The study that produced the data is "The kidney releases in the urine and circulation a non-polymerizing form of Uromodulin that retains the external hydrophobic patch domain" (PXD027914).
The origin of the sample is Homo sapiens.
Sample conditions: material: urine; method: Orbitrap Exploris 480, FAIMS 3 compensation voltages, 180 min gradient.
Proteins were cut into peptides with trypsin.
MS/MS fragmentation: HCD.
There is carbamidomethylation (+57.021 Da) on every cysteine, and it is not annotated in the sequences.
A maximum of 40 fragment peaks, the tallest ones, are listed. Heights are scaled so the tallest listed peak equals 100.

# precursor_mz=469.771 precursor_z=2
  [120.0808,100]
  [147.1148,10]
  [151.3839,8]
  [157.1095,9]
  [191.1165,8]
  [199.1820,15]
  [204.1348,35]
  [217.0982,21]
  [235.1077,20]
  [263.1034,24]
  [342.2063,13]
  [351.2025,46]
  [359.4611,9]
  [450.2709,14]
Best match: FDIIVFGK (confidence 0.99)
Modified residues: none; Backbone bonds with an ion: 5 of 7; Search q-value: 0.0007; Protein: P2X purinoceptor 4 (P2RX4, Q99571); Protein positions: 319-326; Organism: Homo sapiens; Measured neutral mass: 937.527 Da
Interpreted peaks:
120.0808,F immonium
147.1148,y1
204.1348,y2
235.1077,a2
263.1034,b2
351.2025,y3
450.2709,y4